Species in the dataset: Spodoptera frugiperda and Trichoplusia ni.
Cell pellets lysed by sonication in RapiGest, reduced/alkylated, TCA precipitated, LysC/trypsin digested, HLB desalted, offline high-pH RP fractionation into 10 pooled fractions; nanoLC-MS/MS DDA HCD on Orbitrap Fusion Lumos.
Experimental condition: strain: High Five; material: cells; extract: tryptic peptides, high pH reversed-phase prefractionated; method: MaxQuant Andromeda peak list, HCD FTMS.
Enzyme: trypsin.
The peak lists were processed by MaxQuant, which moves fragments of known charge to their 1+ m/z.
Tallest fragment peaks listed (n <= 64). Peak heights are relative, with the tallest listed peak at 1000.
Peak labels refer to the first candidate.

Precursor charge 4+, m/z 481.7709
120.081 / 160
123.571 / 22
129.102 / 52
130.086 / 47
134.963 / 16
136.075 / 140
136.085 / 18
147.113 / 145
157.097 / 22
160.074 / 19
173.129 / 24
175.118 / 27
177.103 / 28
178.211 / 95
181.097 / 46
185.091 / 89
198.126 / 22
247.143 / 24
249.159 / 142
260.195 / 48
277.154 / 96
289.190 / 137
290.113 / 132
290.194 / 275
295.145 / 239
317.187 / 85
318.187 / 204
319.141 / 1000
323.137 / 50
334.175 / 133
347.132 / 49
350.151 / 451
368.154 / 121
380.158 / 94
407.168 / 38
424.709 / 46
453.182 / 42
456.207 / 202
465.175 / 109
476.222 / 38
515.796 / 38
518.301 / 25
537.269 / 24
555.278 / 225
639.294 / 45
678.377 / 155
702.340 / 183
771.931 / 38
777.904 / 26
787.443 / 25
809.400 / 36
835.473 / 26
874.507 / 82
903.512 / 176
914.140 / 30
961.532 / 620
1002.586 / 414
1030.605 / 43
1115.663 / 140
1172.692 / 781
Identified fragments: {"y1": 175.118, "y4": 518.301, "y7": 903.512, "y8": 1002.586, "y9": 1115.663, "y10": 1172.692, "y13(2+)": 771.931, "b5": 639.294, "b7": 809.400, "immonium F": 120.081}
Likeliest peptide: LMHEQLGIVQTRPVFR (99%)
Modifications: none
Monoisotopic mass: 1923.0513 Da
Cleavages seen: 8 of 15
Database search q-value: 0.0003
From protein: Probable Ufm1-specific protease 2 (LOC113508396, A0A7E5X1Y1)
Organism: Trichoplusia ni
Measured neutral mass: 1923.054 Da